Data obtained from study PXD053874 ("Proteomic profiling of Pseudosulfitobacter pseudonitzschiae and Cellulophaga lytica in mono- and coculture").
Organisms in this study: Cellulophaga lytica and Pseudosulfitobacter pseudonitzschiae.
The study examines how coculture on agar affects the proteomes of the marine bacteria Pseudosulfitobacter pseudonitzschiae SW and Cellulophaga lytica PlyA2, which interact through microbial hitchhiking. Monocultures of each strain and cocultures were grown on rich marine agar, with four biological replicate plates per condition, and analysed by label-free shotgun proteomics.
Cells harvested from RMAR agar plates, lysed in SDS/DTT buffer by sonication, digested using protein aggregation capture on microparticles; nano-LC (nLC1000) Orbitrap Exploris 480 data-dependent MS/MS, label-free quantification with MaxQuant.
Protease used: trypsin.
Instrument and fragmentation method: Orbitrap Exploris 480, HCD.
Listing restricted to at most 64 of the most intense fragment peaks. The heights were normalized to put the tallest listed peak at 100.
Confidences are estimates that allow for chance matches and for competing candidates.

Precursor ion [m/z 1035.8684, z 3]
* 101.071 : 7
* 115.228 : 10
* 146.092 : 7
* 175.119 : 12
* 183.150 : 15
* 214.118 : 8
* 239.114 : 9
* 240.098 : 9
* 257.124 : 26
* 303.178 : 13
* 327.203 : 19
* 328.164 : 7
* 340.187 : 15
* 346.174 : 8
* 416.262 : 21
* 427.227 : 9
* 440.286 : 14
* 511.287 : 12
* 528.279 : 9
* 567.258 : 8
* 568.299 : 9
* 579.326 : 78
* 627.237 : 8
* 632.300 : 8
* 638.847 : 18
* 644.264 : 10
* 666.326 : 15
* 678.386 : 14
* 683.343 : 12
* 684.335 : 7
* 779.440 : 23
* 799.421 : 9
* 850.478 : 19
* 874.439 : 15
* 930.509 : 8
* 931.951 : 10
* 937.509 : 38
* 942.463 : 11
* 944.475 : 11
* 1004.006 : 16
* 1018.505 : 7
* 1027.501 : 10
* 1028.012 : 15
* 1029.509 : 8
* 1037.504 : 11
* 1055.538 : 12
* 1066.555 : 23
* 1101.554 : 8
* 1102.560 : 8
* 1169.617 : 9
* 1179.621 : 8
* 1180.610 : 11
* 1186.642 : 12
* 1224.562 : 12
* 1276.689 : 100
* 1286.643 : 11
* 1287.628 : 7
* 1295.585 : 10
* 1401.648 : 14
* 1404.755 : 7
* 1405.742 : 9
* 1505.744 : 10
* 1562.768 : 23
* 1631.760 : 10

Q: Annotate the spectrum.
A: y1 +R at 175.12, y2 +Q at 303.18, y3 +L at 416.26, y4 +Y at 579.33, y5 +V at 678.39, y6 +T at 779.44, y7 +A at 850.48, y8 +S at 937.51, y9 +E at 1066.56, y11 +PL at 1276.69, y11^2 at 638.85, y12 +Q at 1404.76, y15^2 +DNN at 874.44, b2 +QQ at 257.12, b11 at 1186.64, b2-18 at 239.11, b2-17 at 240.10, b6-18 at 683.34, b6-17 at 684.34, b9-18 at 942.46, b11-17 at 1169.62, a1 at 101.07, internal PFT-18 at 328.16, internal PLE at 340.19, internal PFT at 346.17

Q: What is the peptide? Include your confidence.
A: QQPFTVTGTIITADNNQPLESATVYLQR
Confidence: 99%
Could also be: none found